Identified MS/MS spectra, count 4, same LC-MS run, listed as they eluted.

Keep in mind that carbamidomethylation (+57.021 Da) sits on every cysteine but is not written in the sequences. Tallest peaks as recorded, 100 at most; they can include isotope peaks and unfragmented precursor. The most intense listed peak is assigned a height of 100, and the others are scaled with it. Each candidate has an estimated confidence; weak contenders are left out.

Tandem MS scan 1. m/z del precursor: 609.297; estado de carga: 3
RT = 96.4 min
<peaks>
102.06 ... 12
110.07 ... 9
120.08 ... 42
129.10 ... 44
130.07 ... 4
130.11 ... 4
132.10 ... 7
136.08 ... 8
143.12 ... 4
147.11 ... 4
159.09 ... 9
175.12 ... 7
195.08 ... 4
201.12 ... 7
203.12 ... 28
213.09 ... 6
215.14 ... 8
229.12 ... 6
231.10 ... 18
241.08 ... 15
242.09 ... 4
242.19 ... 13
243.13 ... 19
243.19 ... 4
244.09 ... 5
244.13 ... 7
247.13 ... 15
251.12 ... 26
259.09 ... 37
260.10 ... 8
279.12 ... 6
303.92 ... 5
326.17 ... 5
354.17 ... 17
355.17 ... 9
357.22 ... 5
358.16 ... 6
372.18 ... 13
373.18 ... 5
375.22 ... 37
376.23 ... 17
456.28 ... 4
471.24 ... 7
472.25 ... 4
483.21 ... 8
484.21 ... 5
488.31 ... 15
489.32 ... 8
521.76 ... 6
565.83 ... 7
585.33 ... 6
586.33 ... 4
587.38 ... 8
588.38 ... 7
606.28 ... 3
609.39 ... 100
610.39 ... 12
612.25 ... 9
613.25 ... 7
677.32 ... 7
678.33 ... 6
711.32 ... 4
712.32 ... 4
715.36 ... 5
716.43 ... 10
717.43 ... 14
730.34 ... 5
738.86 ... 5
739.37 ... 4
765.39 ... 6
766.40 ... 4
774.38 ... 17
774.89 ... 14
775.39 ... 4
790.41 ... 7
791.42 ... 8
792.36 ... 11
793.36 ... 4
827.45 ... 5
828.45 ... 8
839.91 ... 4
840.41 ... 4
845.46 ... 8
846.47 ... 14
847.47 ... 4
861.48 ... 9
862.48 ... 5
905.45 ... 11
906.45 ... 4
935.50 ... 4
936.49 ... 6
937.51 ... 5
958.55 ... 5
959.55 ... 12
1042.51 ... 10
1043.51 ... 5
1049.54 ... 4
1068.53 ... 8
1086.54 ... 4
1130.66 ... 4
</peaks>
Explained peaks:
ion	m/z
H immonium	110.07
F immonium	120.08
W immonium	159.09
y1	175.12
a2	251.12
b2	279.12
y8^2	521.76
y12^2	738.86
y12^2 isotope	739.37
y13-18^2	765.39
y13^2	774.38
y13^2 isotope	774.89
y13^2 2nd isotope	775.39
y6	792.36
y14^2	839.91
y14^2 isotope	840.41
y7	905.45
y7 isotope	906.45
y8	1042.51
y8 isotope	1043.51
Top candidate: FMASSFLHLTSDQWR
Estimated confidence: very high, 99%
Modified residues: none
Stretches of unproven order: S4-L7, T10-W14
Probable second peptide in the scan: EELEEVIKDI, charge 2, m/z 608.82; its peaks: y1 132.10, y2 247.13, b2 259.09, b3 372.18, y3 375.22, y4 488.31, y5 587.38, y7 845.46, y8 958.55

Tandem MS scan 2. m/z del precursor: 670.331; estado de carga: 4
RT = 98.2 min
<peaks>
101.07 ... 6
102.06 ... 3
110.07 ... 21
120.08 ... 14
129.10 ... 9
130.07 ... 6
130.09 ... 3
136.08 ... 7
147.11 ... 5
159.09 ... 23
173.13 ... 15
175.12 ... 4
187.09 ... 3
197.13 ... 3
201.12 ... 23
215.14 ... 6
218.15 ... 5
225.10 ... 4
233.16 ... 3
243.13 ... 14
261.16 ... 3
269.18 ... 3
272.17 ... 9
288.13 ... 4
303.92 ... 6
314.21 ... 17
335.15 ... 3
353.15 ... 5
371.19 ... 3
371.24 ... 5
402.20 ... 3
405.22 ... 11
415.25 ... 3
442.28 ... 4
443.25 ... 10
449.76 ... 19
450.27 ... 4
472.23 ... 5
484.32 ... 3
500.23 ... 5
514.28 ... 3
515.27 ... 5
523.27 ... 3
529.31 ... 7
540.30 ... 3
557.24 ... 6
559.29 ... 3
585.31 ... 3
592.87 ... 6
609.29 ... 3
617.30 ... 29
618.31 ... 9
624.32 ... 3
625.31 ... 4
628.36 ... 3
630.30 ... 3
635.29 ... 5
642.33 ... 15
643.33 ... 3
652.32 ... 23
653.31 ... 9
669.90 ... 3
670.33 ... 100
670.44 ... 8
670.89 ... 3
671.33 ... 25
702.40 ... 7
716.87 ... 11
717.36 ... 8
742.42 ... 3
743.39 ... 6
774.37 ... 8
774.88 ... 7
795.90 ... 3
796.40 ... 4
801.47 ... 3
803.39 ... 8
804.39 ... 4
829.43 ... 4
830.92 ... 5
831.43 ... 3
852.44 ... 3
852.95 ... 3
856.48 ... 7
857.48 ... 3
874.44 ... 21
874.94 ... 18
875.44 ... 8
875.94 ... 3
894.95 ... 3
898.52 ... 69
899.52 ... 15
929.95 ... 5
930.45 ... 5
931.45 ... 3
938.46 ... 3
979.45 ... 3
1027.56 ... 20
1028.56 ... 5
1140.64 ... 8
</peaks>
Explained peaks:
ion	m/z
Q immonium	101.07
E immonium	102.06
F immonium	120.08
y1-18	129.10
y1-17	130.09
y1	147.11
W immonium	159.09
y2-17	201.12
y2	218.15
b6^2	402.20
b3	405.22
y5	609.29
b5	617.30
b5 isotope	618.31
precursor^4	670.33
y12^2	716.87
y12^2 isotope	717.36
b6	803.39
b6 isotope	804.39
y14^2	830.92
y14^2 isotope	831.43
y15^2	874.44
y15^2 isotope	874.94
y15^2 2nd isotope	875.44
y15^2 3rd isotope	875.94
y16-17^2	929.95
y16-17^2 isotope	930.45
y16^2	938.46
y8	979.45
Top candidate: RFTPDWQSLDSRPLPSWFDEAK
Estimated confidence: very high, 99%
Modified residues: none
Stretches of unproven order: R1-T3, P4-D5, L9-D10, S11-L14, P15-W17, F18-E20
Probable second peptide in the scan: SLIEPVSMIVPR, charge 2, m/z 670.88; its peaks: y1 175.12, y2 272.17, b3 314.21, y3 371.24, b4 443.25, y4 484.32, b5 540.30, y6 702.40, y7 801.47, y8 898.52, y9 1027.56, y10 1140.64

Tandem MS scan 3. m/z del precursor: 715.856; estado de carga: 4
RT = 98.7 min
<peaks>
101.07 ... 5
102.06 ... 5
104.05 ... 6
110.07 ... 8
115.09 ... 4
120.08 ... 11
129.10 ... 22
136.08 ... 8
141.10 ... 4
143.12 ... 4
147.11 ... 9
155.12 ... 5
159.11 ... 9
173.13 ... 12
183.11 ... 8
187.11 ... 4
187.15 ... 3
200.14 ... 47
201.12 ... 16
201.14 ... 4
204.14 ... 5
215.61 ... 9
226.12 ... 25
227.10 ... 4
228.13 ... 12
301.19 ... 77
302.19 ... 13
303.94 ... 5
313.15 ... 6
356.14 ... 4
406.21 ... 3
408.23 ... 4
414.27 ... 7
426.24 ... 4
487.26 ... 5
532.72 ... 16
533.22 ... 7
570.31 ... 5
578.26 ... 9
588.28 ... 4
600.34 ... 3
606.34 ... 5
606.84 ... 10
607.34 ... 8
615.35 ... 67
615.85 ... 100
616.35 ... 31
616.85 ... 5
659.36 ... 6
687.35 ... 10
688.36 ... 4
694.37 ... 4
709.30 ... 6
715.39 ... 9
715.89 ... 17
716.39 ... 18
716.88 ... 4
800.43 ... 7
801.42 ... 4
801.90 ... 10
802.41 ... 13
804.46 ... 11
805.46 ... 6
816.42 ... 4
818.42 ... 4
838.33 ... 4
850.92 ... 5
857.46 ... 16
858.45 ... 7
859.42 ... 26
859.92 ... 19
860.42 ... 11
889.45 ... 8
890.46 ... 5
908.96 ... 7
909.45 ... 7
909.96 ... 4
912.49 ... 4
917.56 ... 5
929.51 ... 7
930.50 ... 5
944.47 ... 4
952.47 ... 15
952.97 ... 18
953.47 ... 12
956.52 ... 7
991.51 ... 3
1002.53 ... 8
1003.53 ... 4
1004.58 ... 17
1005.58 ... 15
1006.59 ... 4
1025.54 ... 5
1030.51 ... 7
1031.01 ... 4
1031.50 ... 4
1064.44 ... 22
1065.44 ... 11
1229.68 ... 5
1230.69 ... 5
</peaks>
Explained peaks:
ion	m/z
Q immonium	101.07
E immonium	102.06
M immonium	104.05
H immonium	110.07
F immonium	120.08
y1-18	129.10
y1	147.11
a2	200.14
a2 isotope	201.14
b2	228.13
a3	301.19
a3 isotope	302.19
internal PEE	356.14
y3	406.21
y9^2	532.72
y9^2 isotope	533.22
y5	578.26
y15^3	588.28
y6	709.30
y7	838.33
y9	1064.44
y9 isotope	1065.44
Top candidate: NITVLFLHCNKLETLPEEMGDMQK
Estimated confidence: high, 90%
Modified residues: only the fixed ones
Stretches of unproven order: N1-I2, T3-C9, N10-L15, P16-E17, G20-D21, M22-Q23
Probable second peptide in the scan: LSPQSIYNLLPGK, charge 2, m/z 715.40; its peaks: b2 201.12, y2 204.14, y4 414.27, b4 426.24, y7 804.46, y9 1004.58, y11 1229.68

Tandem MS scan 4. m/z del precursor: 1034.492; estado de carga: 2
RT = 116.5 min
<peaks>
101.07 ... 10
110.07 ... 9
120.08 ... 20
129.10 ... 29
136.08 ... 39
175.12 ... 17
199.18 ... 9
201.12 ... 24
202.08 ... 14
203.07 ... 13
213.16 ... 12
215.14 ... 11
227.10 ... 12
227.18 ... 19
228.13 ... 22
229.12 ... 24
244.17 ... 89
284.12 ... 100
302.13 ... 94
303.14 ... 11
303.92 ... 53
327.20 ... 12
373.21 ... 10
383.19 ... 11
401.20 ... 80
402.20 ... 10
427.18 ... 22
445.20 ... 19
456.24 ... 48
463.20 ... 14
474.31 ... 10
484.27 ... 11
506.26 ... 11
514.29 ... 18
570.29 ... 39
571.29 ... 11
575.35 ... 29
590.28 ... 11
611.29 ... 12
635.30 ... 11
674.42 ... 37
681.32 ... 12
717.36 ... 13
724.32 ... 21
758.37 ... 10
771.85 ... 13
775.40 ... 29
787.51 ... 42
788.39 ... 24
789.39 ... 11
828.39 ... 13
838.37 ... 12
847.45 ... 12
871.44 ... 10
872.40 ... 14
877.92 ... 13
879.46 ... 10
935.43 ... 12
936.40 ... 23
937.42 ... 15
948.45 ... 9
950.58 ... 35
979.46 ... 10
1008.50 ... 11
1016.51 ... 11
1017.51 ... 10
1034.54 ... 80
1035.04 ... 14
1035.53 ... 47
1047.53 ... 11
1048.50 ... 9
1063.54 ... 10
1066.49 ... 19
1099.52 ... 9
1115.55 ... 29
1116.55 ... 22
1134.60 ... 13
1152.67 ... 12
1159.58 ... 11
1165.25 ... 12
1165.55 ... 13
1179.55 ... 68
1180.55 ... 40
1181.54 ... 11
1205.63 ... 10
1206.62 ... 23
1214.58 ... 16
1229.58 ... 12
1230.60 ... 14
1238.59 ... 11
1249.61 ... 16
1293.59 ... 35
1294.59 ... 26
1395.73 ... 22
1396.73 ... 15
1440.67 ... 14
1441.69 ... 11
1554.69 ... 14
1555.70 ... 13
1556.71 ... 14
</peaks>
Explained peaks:
ion	m/z
F immonium	120.08
y1-18	129.10
b2	203.07
internal VL	213.16
internal LN	228.13
y2	244.17
b3-18	284.12
b3	302.13
b3 isotope	303.14
internal VLN	327.20
a4	373.21
b4-18	383.19
b4	401.20
b4 isotope	402.20
y4	456.24
internal PFM[Oxidation]A	463.20
b5	514.29
y5	570.29
y5 isotope	571.29
y10^2	590.28
y6	717.36
internal PFM[Oxidation]AFN	724.32
b7-17	758.37
b7	775.40
y7	788.39
y7 isotope	789.39
y8	935.43
b10-18	1115.55
b10-18 isotope	1116.55
y10	1179.55
y10 isotope	1180.55
y11	1293.59
y11 isotope	1294.59
y12	1440.67
y13	1554.69
y13 isotope	1555.70
y13 2nd isotope	1556.71
Top candidate: DSVVLNFNPFM[Oxidation]AFNPDPK
Estimated confidence: high, 90%
Modified residues: oxidation on M11
Stretches of unproven order: D1-S2, P9-F10, P15-D16, P17-K18

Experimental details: Derived from Mus musculus. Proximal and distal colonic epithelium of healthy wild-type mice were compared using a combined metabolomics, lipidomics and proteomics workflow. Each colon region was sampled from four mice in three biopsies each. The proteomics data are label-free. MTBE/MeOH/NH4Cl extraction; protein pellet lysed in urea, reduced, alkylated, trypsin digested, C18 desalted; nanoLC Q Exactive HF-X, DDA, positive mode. Sample conditions: genotype: wild type; health: healthy. Cleaved with trypsin. The fragmentation method was HCD, and the measurements were made on Q Exactive HF-X.